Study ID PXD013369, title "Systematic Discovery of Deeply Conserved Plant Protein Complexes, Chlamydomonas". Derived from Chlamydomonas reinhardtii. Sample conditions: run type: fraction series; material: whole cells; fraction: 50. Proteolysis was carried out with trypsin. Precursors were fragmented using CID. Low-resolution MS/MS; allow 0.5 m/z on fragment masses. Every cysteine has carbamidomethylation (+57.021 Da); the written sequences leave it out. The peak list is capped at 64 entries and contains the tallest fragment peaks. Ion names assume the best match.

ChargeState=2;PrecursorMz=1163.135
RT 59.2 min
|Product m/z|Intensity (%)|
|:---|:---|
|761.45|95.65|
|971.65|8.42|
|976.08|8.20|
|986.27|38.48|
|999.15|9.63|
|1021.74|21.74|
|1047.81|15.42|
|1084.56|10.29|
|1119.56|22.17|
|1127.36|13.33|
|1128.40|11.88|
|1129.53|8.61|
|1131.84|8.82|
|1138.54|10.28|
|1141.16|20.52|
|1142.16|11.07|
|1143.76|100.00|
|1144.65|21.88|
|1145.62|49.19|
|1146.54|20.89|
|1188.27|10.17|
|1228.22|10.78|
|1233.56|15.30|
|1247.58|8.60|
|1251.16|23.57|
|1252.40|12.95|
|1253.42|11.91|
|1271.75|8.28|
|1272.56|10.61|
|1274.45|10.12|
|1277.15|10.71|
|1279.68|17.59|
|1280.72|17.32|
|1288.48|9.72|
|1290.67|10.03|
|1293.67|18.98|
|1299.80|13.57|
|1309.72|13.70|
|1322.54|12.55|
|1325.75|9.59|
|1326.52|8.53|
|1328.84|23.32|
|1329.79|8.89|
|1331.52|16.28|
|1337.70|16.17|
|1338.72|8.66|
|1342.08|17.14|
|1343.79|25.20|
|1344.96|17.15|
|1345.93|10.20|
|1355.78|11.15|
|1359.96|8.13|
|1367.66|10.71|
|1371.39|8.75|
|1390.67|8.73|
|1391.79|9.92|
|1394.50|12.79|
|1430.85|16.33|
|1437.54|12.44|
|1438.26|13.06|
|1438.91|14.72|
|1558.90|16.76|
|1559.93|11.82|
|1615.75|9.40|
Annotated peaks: y11 971.65, y14 +PFQ 1343.79, y15 +S 1430.85, y17 +GA 1558.90, y20 2+ +PEW 986.27, y21 2+ +A 1021.74, b13-NH3 1337.70, b13-NH3 isotope 1338.72, y14 isotope 1344.96, y17 isotope 1559.93
Ranked matches:
* LAVAPEWGASPFQALGAGVATLAK	0.90
PTMs: none; Backbone bonds with an ion: 6 of 23; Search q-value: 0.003; Taxon: Chlamydomonas reinhardtii; Observed mass: 2324.255 Da